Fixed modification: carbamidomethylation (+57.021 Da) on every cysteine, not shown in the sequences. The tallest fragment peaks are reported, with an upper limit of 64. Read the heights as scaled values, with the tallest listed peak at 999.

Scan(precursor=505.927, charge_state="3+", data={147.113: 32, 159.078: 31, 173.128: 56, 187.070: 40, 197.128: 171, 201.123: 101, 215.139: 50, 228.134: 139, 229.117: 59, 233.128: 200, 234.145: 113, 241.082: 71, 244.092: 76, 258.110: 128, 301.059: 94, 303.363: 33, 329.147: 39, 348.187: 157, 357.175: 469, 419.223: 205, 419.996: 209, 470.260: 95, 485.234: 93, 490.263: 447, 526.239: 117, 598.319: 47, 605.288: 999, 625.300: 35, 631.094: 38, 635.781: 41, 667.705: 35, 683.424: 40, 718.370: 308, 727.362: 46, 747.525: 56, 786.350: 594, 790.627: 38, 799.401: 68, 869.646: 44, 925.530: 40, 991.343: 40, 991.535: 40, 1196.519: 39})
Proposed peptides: {"INELQEALDAANSK": 0.99}
Formula: C63H106N18O25
Matched intensity: 63%
Cleavages seen: 12 of 13
Protein match: Myosin-4 (unc-54, P02566)
Residues: 1406-1419
Order not shown by the fragments: I1-N2
Assignments: 147.113 is y_1; 159.078 is int(DA-CO); 187.070 is int(DA); 201.123 is int(LD-CO); 228.134 is b_2; 229.117 is int(LD); 234.145 is y_2; 244.092 is int(NE); 258.110 is int(QE); 329.147 is int(QEA); 348.187 is y_3; 357.175 is b_3; 419.223 is y_4; 470.260 is b_4; 485.234 is int(NELQ); 490.263 is y_5; 598.319 is b_5; 605.288 is y_6; 718.370 is y_7; 727.362 is b_6

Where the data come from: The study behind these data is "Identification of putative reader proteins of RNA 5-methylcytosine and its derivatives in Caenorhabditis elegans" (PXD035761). Sample source (organism): Caenorhabditis elegans. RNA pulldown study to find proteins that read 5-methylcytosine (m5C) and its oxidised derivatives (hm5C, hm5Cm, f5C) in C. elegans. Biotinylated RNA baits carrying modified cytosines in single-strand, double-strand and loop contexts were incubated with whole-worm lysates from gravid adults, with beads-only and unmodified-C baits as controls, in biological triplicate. The digestion used trypsin. Instrument used: Q Exactive. Fragments with a clear isotope pattern were recalculated as singly charged ions.